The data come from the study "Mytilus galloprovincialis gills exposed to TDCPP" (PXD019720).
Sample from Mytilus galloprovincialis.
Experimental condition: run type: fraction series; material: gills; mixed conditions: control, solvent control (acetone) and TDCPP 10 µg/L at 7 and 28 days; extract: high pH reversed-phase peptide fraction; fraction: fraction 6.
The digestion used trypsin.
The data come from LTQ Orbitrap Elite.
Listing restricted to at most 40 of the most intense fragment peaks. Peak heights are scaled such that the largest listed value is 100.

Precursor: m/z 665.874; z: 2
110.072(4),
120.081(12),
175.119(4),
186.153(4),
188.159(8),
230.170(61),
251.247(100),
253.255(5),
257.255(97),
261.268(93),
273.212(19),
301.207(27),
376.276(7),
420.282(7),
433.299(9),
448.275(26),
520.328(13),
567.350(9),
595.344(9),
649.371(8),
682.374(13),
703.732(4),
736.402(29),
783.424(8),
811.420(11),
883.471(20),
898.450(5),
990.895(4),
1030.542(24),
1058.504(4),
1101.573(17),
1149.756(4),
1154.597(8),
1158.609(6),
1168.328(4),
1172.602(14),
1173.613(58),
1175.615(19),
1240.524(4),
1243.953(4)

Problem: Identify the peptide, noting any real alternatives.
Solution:
* (tmt)-AFFSESGK(tmt)	99%

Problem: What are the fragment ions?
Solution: 120.08 imm(F) | 230.17 whole tag | 273.21 a1 | 301.21 b1 | 376.28 y1 | 420.28 a2 | 433.30 y2 | 448.28 b2 | 520.33 y3 | 567.35 a3 | 595.34 b3 | 649.37 y4 | 682.37 b4 | 736.40 y5 | 783.42 a5 | 811.42 b5 | 883.47 y6 | 898.45 b6 | 1030.54 y7